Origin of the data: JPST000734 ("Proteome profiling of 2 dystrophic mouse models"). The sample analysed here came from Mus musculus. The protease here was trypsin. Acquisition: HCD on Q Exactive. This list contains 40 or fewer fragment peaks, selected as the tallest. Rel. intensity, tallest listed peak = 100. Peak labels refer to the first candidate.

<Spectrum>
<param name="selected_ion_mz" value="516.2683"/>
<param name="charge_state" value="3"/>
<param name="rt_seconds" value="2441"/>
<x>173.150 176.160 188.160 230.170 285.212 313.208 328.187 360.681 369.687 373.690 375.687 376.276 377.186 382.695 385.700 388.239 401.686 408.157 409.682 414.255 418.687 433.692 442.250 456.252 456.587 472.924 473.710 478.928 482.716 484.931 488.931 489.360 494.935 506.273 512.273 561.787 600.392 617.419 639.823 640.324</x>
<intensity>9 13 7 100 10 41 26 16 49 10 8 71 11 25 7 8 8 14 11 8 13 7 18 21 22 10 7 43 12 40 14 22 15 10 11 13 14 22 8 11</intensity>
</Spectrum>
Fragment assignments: y1 +K[TMT6plex] = 376.276; y2 +L = 489.360; y3 +Q = 617.419; y4 2+ +D[Cation:Ca] = 385.700; y3-NH3 = 600.392; y4-NH3 2+ = 377.186; y7-H2O 2+ = 512.273; b2-CH4SO = 442.250; precursor-CH4SO 3+ = 494.935; cleaved tag = 230.170
Possible identities:
1. [TMT6plex]-M[Oxidation]ESALDQLK[TMT6plex] with a calcium ion in place of two protons (+37.947 Da) (unlocalised), probability 0.90
Species: Mus musculus | Precursor neutral mass: 1545.783 Da